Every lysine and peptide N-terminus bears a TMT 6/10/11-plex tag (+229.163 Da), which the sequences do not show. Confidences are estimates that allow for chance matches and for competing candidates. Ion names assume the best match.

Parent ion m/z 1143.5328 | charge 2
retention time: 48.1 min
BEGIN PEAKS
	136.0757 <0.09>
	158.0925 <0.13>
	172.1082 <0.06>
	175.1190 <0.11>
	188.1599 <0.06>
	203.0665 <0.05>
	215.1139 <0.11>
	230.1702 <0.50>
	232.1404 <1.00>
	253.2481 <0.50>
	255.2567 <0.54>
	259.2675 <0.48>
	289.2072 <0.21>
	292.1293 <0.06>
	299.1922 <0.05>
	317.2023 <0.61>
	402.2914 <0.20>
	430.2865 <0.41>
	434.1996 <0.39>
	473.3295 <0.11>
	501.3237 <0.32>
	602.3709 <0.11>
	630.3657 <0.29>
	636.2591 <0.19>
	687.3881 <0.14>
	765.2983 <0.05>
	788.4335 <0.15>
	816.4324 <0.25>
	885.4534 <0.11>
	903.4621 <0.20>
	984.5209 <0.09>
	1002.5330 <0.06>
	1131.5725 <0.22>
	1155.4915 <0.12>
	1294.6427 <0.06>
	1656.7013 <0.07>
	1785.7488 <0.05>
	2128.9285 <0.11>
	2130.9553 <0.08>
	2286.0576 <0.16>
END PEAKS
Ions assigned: imm Y 136.0757 | y1-NH3 158.0925 | y1 175.1190 | internal SD 203.0665 | y2-NH3 215.1139 | cleaved tag 230.1702 | y2 232.1404 | a1 289.2072 | internal YQ 292.1293 | b1 317.2023 | a2 402.2914 | b2 430.2865 | y4 434.1996 | a3 473.3295 | b3 501.3237 | a4 602.3709 | b4 630.3657 | y6 636.2591 | b5 687.3881 | y7 765.2983 | a6 788.4335 | b6 816.4324 | b7-H2O 885.4534 | b7 903.4621 | b8-H2O 984.5209 | b8 1002.5330 | b9 1131.5725 | y10 1155.4915 | b10 1294.6427 | y15 1656.7013 | y16 1785.7488 | precursor 2286.0576
Hits:
  SLAEGESVEYQVESDSDGR (99%)
Mods: only the fixed ones
Elemental formula: C91[13C]4H149N24[15N]O40
Precursor error: +0.5 ppm
Bond coverage: 15 of 18
Protein match: Uncharacterized protein (KIW84_073946, A0A9D4VQJ5)
Measured neutral mass: 2285.051 Da
Residues whose order the peaks leave open: Q11-V12, S14-D15, S16-D17

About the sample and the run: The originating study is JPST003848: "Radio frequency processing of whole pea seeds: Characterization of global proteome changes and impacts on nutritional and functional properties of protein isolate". Sample: Lathyrus oleraceus subsp. oleraceus. enzyme=trypsin. The instrument in this experiment was Q Exactive.